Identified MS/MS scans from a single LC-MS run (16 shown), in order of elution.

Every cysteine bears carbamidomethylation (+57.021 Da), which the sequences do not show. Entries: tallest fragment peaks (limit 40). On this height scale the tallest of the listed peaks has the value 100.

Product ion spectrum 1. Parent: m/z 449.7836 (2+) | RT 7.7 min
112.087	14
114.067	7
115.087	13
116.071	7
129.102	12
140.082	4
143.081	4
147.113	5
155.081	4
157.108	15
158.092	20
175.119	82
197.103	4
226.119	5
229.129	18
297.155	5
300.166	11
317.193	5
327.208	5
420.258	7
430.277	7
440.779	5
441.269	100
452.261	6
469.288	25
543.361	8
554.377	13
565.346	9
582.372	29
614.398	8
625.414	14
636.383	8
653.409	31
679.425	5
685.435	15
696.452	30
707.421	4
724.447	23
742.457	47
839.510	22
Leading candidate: RGAAIIAAR (99%)
Precursor mass error: +2.0 ppm
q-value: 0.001
Precursor neutral mass: 897.553 Da
Peak labels: 441.269 -> precursor-NH3²⁺, 175.119 -> y1, 742.457 -> y8, 653.409 -> b7, 696.452 -> a8, 582.372 -> b6, 469.288 -> b5, 724.447 -> b8, 158.092 -> y1-NH3, 229.129 -> y2-NH3, 685.435 -> y7, 157.108 -> y1-H2O, 112.087 -> imm R-NH3, 625.414 -> a7, 554.377 -> a6, 115.087 -> int(AA-CO), 300.166 -> y3-NH3, 565.346 -> b6-NH3, 614.398 -> y6, 636.383 -> b7-NH3, 543.361 -> y5, 430.277 -> y4, 452.261 -> b5-NH3, 317.193 -> y3, 327.208 -> b7²⁺, 440.779 -> precursor-H2O²⁺, 197.103 -> b2-NH3, 707.421 -> b8-NH3, 143.081 -> int(AA)

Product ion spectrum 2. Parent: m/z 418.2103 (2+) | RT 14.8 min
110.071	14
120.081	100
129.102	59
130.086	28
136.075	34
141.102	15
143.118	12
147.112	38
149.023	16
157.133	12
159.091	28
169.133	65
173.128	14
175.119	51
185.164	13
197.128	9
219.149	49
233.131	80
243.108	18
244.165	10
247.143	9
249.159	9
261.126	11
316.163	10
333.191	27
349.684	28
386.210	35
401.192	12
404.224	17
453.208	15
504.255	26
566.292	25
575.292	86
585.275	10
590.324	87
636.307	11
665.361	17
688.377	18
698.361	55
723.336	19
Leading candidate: M(+15.99)IAGNWK (99%)
Precursor mass error: +0.3 ppm
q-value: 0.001
Precursor neutral mass: 834.406 Da
Peak labels: 575.292 -> y5, 233.131 -> a2, 129.102 -> y1-H2O, 147.112 -> y1, 386.210 -> precursor-CH4SO²⁺, 159.091 -> imm W, 130.086 -> y1-NH3, 333.191 -> y2, 504.255 -> y4, 688.377 -> y6, 243.108 -> int(AGN), 261.126 -> b2, 316.163 -> y2-NH3, 197.128 -> b2-CH4SO

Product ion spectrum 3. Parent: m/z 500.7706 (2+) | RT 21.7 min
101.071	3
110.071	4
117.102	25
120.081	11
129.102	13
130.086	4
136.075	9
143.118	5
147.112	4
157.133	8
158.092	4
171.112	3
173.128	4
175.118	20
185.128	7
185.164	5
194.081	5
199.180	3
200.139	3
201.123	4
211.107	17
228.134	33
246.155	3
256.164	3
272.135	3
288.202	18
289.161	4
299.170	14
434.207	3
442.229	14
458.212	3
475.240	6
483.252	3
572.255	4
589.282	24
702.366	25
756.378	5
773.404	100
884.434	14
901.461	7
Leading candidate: VQAINWNR (99%)
Precursor mass error: +1.6 ppm
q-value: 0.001
Precursor neutral mass: 999.527 Da
Peak labels: 773.404 -> y6, 228.134 -> b2, 702.366 -> y5, 589.282 -> y4, 175.118 -> y1, 211.107 -> b2-NH3, 299.170 -> b3, 884.434 -> y7-NH3, 157.133 -> int(AI-CO), 901.461 -> y7, 185.128 -> int(AI), 475.240 -> y3, 756.378 -> y6-NH3, 158.092 -> y1-NH3, 289.161 -> y2, 572.255 -> y4-NH3, 272.135 -> y2-NH3, 200.139 -> a2, 101.071 -> imm Q, 458.212 -> y3-NH3

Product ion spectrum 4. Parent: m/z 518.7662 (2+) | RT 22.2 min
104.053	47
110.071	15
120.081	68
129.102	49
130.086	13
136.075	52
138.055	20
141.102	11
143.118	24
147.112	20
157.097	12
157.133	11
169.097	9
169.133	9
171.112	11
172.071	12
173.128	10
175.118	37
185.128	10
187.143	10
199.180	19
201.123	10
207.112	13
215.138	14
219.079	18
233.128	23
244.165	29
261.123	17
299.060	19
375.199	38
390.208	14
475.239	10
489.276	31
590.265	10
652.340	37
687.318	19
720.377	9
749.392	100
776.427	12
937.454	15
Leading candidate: VGMPYVSQR (99%)
Precursor mass error: +0.7 ppm
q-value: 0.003
Precursor neutral mass: 1035.518 Da
Peak labels: 749.392 -> y6, 136.075 -> imm Y, 129.102 -> a2, 104.053 -> imm M, 375.199 -> y6²⁺, 175.118 -> y1, 652.340 -> y5, 489.276 -> y4, 233.128 -> int(PY-CO), 261.123 -> int(PY), 937.454 -> y8, 390.208 -> y3, 157.097 -> b2

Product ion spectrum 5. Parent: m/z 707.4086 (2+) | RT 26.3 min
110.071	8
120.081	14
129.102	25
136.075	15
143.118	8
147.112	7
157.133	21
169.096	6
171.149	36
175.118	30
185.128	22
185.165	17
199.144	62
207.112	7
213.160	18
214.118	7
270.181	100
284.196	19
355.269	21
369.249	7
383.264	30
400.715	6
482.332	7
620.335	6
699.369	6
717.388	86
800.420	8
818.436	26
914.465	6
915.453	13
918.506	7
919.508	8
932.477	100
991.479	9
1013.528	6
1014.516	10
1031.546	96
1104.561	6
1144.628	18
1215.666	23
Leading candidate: VVAIVNTPGSTISR (99%)
Precursor mass error: +2.8 ppm
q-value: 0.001
Precursor neutral mass: 1412.803 Da
Peak labels: 270.181 -> b3, 932.477 -> y9, 1031.546 -> y10, 717.388 -> y7, 199.144 -> b2, 171.149 -> a2, 175.118 -> y1, 383.264 -> b4, 818.436 -> y8, 1215.666 -> y12, 185.128 -> int(AI), 355.269 -> a4, 157.133 -> int(AI-CO), 284.196 -> int(VAI), 1144.628 -> y11, 213.160 -> int(IV), 185.165 -> int(IV-CO), 915.453 -> y9-NH3, 1014.516 -> y10-NH3, 800.420 -> y8-H2O, 482.332 -> b5, 214.118 -> int(VN), 914.465 -> y9-H2O, 620.335 -> y6, 400.715 -> y8-H2O²⁺, 1013.528 -> y10-H2O

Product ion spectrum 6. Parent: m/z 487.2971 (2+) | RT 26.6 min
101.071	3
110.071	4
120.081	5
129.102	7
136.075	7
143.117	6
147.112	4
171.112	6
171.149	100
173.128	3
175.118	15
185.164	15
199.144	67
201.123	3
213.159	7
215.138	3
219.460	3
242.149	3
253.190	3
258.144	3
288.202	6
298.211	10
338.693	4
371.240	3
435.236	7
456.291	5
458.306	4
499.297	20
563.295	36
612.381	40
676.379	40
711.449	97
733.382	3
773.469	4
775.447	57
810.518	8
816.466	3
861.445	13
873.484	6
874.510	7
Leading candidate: VVVLQM(+15.99)LR (99%)
Precursor mass error: +0.6 ppm
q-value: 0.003
Precursor neutral mass: 972.580 Da
Peak labels: 171.149 -> a2, 711.449 -> y6-CH4SO, 199.144 -> b2, 775.447 -> y6, 676.379 -> y5, 612.381 -> y5-CH4SO, 563.295 -> y4, 499.297 -> y4-CH4SO, 175.118 -> y1, 185.164 -> int(VL-CO), 298.211 -> b3, 810.518 -> y7-CH4SO, 435.236 -> y3, 213.159 -> int(VL), 874.510 -> y7, 288.202 -> y2, 338.693 -> y5²⁺, 242.149 -> int(LQ), 371.240 -> y3-CH4SO, 101.071 -> imm Q

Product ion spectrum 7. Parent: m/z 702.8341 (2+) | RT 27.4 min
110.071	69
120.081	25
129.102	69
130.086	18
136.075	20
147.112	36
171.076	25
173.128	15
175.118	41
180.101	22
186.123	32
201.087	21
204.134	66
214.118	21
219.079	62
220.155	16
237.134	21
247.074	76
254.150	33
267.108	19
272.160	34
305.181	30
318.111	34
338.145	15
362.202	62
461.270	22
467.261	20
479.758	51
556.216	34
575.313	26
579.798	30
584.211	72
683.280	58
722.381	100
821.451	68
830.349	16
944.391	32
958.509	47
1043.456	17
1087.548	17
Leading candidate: DMAEHVFNVGTGK (99%)
Precursor mass error: +2.3 ppm
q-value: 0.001
Precursor neutral mass: 1403.654 Da
Peak labels: 722.381 -> y7, 247.074 -> b2, 584.211 -> b5, 110.071 -> imm H, 129.102 -> y1-H2O, 821.451 -> y8, 204.134 -> y2, 362.202 -> y4, 219.079 -> a2, 683.280 -> b6, 479.758 -> y9²⁺, 958.509 -> y9, 147.112 -> y1, 318.111 -> b3, 556.216 -> a5, 186.123 -> y2-H2O, 944.391 -> b8, 305.181 -> y3, 579.798 -> y11²⁺, 575.313 -> y6, 120.081 -> imm F, 461.270 -> y5, 201.087 -> int(AE), 237.134 -> int(HV), 214.118 -> int(NV), 267.108 -> int(EH), 130.086 -> y1-NH3, 1043.456 -> b9, 1087.548 -> y10, 830.349 -> b7, 338.145 -> int(AEH)

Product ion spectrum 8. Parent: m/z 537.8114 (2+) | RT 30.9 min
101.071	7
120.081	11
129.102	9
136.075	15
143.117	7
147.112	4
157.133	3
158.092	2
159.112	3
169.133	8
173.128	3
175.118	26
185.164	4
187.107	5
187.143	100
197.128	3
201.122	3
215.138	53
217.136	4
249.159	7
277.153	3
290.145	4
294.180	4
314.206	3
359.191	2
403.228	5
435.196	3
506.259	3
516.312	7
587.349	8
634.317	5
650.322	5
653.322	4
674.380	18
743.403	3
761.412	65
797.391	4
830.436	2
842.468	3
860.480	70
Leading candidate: TLVSSALIDR (99%)
Precursor mass error: +0.2 ppm
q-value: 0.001
Precursor neutral mass: 1073.608 Da
Peak labels: 187.143 -> a2, 860.480 -> y8, 761.412 -> y7, 215.138 -> b2, 175.118 -> y1, 674.380 -> y6, 587.349 -> y5, 516.312 -> y4, 187.107 -> int(VS), 403.228 -> y3, 294.180 -> y5²⁺, 290.145 -> y2, 314.206 -> b3, 743.403 -> y7-H2O, 842.468 -> y8-H2O, 159.112 -> int(VS-CO), 197.128 -> b2-H2O, 158.092 -> y1-NH3, 359.191 -> int(SSAL)

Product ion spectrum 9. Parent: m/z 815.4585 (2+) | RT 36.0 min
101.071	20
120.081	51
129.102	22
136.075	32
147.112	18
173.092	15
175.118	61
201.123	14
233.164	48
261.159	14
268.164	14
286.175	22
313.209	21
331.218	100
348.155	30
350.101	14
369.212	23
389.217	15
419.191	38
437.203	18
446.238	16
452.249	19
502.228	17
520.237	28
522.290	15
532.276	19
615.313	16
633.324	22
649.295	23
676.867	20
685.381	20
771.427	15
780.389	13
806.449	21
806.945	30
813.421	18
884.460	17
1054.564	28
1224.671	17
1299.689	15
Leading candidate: FIQGLGLAGVEVDRR (90%)
Precursor mass error: +1.6 ppm
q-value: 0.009
Precursor neutral mass: 1628.902 Da
Peak labels: 331.218 -> y2, 175.118 -> y1, 120.081 -> imm F, 233.164 -> a2, 806.945 -> precursor-NH3²⁺, 1054.564 -> y10-NH3, 313.209 -> y2-H2O, 806.449 -> precursor-H2O²⁺, 685.381 -> y13²⁺, 101.071 -> imm Q, 676.867 -> y13-NH3²⁺, 813.421 -> y7-NH3, 1224.671 -> y12-NH3, 884.460 -> y8-NH3, 446.238 -> b4, 1299.689 -> b13, 389.217 -> b3, 261.159 -> b2

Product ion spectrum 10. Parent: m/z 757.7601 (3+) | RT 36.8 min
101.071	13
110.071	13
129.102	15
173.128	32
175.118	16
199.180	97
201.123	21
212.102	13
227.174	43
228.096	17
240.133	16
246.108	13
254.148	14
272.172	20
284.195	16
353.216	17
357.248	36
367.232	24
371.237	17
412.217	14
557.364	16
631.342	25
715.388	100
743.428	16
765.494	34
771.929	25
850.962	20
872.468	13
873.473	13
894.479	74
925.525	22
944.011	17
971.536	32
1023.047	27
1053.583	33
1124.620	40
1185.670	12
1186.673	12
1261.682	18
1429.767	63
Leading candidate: LLGTVSSALPAHAQCPVVVVPR (99%)
Precursor mass error: +0.7 ppm
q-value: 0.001
Precursor neutral mass: 2270.258 Da
Peak labels: 715.388 -> y13²⁺, 199.180 -> a2, 894.479 -> y17²⁺, 1429.767 -> y13, 227.174 -> b2, 1124.620 -> y10, 765.494 -> y7, 1053.583 -> y9, 173.128 -> int(TV-CO), 1023.047 -> y20²⁺, 631.342 -> y11²⁺, 771.929 -> y14²⁺, 367.232 -> b4-H2O, 925.525 -> y8, 201.123 -> int(TV), 272.172 -> y2, 850.962 -> y16²⁺, 1261.682 -> y11, 944.011 -> y18²⁺, 228.096 -> int(SSA-H2O), 353.216 -> int(ALPA), 371.237 -> y3, 284.195 -> b3, 175.118 -> y1, 246.108 -> int(SSA), 101.071 -> imm Q, 110.071 -> imm H

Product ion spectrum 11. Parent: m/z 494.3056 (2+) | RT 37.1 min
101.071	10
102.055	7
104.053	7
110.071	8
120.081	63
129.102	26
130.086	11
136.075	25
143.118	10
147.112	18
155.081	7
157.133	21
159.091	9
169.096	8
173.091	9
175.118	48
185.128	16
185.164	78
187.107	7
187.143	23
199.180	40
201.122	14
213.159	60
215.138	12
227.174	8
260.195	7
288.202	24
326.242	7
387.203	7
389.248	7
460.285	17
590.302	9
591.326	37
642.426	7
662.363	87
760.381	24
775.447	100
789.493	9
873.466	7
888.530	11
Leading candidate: VLIAMALTR (99%)
Precursor mass error: +2.0 ppm
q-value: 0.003
Precursor neutral mass: 986.597 Da
Peak labels: 775.447 -> y7, 662.363 -> y6, 185.164 -> a2, 213.159 -> b2, 175.118 -> y1, 199.180 -> int(LI-CO), 591.326 -> y5, 187.143 -> int(LT-CO), 157.133 -> int(IA-CO), 460.285 -> y4, 185.128 -> int(IA), 215.138 -> int(LT), 888.530 -> y8, 227.174 -> int(LI), 326.242 -> b3, 389.248 -> y3, 387.203 -> int(IAMA), 104.053 -> imm M

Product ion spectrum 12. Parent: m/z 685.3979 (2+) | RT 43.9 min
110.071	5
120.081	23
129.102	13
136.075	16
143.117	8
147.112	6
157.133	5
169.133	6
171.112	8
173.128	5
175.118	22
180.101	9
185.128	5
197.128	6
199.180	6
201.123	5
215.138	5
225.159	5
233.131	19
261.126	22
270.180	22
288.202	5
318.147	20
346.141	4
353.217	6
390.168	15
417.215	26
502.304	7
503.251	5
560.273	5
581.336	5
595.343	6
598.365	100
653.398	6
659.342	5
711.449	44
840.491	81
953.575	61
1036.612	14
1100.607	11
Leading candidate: VGIM(+15.99)IEIPAAAIR (99%)
Precursor mass error: +1.0 ppm
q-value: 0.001
Precursor neutral mass: 1368.781 Da
Peak labels: 598.365 -> y6, 840.491 -> y8, 953.575 -> y9, 711.449 -> y7, 417.215 -> b4, 261.126 -> int(IM(+15.99)), 270.180 -> b3, 175.118 -> y1, 318.147 -> int(GIM(+15.99)), 233.131 -> int(IM(+15.99)-CO), 390.168 -> int(M(+15.99)IE), 1036.612 -> y10-CH4SO, 129.102 -> a2, 1100.607 -> y10, 171.112 -> int(GI), 143.117 -> int(GI-CO), 653.398 -> precursor-CH4SO²⁺, 353.217 -> b4-CH4SO, 595.343 -> b6-CH4SO, 581.336 -> y6-NH3, 503.251 -> int(IM(+15.99)IE), 288.202 -> y2, 185.128 -> int(AI), 659.342 -> b6, 157.133 -> int(AI-CO)

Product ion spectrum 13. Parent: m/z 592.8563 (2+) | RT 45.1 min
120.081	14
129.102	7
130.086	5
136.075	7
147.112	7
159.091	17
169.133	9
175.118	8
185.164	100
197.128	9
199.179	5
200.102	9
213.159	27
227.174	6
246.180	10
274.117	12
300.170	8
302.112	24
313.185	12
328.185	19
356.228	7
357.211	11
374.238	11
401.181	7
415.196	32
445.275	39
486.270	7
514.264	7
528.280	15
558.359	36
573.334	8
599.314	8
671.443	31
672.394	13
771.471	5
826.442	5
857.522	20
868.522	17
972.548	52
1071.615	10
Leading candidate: IVDWLIAQVK (99%)
Precursor mass error: +1.3 ppm
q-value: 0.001
Precursor neutral mass: 1183.698 Da
Peak labels: 185.164 -> a2, 972.548 -> y8, 445.275 -> y4, 558.359 -> y5, 415.196 -> int(DWL), 671.443 -> y6, 213.159 -> b2, 302.112 -> int(DW), 857.522 -> y7, 328.185 -> b3, 159.091 -> imm W, 528.280 -> int(DWLI), 274.117 -> int(DW-CO), 313.185 -> int(IAQ), 374.238 -> y3, 357.211 -> y3-NH3, 1071.615 -> y9, 246.180 -> y2, 200.102 -> int(AQ), 300.170 -> int(WL), 147.112 -> y1, 129.102 -> y1-H2O, 514.264 -> b4, 356.228 -> y3-H2O, 401.181 -> int(VDW), 486.270 -> a4, 227.174 -> int(LI), 199.179 -> int(LI-CO), 130.086 -> y1-NH3

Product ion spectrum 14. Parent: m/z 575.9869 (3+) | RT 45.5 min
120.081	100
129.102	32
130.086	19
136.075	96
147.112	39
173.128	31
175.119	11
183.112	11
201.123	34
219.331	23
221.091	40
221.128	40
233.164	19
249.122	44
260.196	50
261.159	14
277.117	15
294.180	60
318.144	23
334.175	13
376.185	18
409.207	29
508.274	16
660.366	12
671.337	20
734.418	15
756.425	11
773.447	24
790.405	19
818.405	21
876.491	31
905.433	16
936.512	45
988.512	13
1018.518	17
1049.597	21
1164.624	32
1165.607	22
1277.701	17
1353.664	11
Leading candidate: ISTFLDIYIERDLK (99%)
Precursor mass error: +2.3 ppm
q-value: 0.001
Precursor neutral mass: 1724.939 Da
Peak labels: 120.081 -> imm F, 136.075 -> imm Y, 260.196 -> y2, 936.512 -> y7, 249.122 -> int(TF), 221.128 -> int(TF-CO), 147.112 -> y1, 201.123 -> b2, 129.102 -> y1-H2O, 1164.624 -> y9, 173.128 -> a2, 773.447 -> y6, 1049.597 -> y8, 233.164 -> int(FL-CO), 130.086 -> y1-NH3, 376.185 -> int(FLD), 1277.701 -> y10, 261.159 -> int(FL), 660.366 -> y5, 183.112 -> b2-H2O, 756.425 -> y6-NH3

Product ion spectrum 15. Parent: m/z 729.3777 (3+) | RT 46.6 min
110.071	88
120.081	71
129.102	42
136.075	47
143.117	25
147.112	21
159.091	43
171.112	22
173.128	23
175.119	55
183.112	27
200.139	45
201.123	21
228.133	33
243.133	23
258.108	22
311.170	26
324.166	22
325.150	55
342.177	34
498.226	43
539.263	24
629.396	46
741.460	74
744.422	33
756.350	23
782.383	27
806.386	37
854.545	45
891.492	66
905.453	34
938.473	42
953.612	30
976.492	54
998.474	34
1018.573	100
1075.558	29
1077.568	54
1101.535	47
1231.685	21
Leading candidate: AALEQGADIEIVAVNDLTDTK (90%)
Precursor mass error: -0.1 ppm
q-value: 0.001
Precursor neutral mass: 2185.111 Da
Peak labels: 976.492 -> y9, 129.102 -> y1-H2O, 806.386 -> y7, 998.474 -> b10, 905.453 -> y8, 1075.558 -> y10, 756.350 -> b8, 147.112 -> y1

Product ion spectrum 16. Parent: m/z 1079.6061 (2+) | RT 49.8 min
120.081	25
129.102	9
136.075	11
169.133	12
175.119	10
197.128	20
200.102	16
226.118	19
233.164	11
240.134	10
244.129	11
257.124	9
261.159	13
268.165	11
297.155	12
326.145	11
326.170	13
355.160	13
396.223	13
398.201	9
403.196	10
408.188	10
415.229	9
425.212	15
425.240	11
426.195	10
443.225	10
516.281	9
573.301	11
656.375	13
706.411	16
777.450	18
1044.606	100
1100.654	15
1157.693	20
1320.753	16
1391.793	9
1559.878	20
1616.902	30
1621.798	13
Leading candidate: AQGSVVGPAAYIPAVAGFLLEK (90%)
Precursor mass error: +6.6 ppm
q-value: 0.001
Precursor neutral mass: 2157.198 Da
Peak labels: 1044.606 -> y10, 1616.902 -> y16, 120.081 -> imm F, 1559.878 -> y15, 1157.693 -> y11, 226.118 -> int(GPA), 777.450 -> y7, 200.102 -> b2, 706.411 -> y6, 1320.753 -> y12, 425.212 -> b5-H2O, 261.159 -> int(FL), 396.223 -> int(PAVAG), 297.155 -> int(GPAA), 268.165 -> int(PAV), 326.145 -> b4-H2O, 233.164 -> int(FL-CO), 244.129 -> int(GSV), 136.075 -> imm Y, 403.196 -> int(PAAY), 240.134 -> int(PAA), 426.195 -> b5-NH3, 443.225 -> b5, 257.124 -> b3, 129.102 -> y1-H2O, 415.229 -> a5, 516.281 -> int(PAAYI), 1391.793 -> y13

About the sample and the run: Sample conditions: organism: Homo sapiens; material: ancient dental calculus; protein fraction: insoluble (GuHCl). Proteins were proteolysed with trypsin.